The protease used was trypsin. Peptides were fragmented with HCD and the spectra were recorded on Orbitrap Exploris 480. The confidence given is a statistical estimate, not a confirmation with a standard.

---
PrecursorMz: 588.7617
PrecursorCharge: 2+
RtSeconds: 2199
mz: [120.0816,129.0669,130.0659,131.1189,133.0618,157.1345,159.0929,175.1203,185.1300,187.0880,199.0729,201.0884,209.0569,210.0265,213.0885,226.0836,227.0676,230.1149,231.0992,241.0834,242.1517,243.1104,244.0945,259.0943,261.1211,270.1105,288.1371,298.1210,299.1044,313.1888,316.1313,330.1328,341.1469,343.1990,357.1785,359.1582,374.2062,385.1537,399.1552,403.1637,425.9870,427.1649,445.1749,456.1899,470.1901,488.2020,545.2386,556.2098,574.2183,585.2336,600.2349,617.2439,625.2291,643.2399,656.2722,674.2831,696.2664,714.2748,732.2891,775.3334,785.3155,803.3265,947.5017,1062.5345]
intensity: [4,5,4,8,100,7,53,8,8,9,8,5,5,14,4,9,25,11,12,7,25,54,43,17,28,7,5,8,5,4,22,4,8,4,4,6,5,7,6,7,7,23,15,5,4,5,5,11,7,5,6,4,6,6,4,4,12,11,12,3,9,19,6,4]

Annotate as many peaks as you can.
133.0618 is y1, 157.1345 is int(AL-CO), 159.0929 is immonium W, 185.1300 is int(AL), 230.1149 is int(SAA), 231.0992 is a2, 241.0834 is b2-H2O, 242.1517 is int(LQ), 243.1104 is y2-H2O, 244.0945 is y2-NH3, 259.0943 is b2, 261.1211 is y2, 288.1371 is int(EW-CO), 298.1210 is int(EW-H2O), 313.1888 is int(ALQ), 316.1313 is int(EW), 343.1990 is int(SAAL), 357.1785 is y3-NH3, 359.1582 is int(ESAA), 374.2062 is y3, 385.1537 is int(WES-H2O), 403.1637 is int(WES), 427.1649 is b3-H2O, 445.1749 is b3, 556.2098 is b4-H2O, 574.2183 is b4, 643.2399 is b5-H2O, 714.2748 is b6-H2O, 732.2891 is b6, 775.3334 is a7, 785.3155 is b7-H2O, 803.3265 is b7

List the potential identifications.
1) EEWESAALQN - near certain, 99%

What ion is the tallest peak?
mz=133.0618; ion=y1; description=the last residue (N), charge 1+

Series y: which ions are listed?
y1, y2 and y3.